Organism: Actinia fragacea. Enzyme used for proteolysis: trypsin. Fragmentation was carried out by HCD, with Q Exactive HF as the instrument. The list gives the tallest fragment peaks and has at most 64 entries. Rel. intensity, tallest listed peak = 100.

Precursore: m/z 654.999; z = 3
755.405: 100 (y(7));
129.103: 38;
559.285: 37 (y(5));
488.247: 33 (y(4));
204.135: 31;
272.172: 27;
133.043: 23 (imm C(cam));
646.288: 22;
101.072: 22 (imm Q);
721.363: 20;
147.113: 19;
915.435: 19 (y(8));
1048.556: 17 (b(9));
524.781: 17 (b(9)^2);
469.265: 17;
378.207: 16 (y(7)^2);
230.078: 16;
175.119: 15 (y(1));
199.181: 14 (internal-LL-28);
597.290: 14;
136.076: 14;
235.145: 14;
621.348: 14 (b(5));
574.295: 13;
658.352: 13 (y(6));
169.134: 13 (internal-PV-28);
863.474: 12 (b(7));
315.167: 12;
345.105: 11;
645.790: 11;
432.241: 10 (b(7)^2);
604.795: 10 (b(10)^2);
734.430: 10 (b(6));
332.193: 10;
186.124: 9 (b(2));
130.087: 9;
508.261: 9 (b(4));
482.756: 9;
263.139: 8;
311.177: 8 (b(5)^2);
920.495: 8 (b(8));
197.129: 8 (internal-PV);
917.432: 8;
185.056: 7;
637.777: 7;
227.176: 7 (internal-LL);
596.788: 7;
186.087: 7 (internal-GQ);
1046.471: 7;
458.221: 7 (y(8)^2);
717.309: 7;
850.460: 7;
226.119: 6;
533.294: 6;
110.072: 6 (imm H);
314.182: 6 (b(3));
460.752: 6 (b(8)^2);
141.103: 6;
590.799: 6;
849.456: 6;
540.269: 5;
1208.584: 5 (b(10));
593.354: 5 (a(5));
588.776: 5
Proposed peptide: KGQH[Carbamidomethyl]LLEGQC[Carbamidomethyl]PVAPSER 0.85; or another sequence or form 0.15
Formula: C82H135N27O27S
Matched intensity: 55%
Bonds covered: 13 of 16
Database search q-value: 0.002
From protein: Trefoil factor 2-like (LOC116305200, A0A6P8IY78)
Residues: 74-90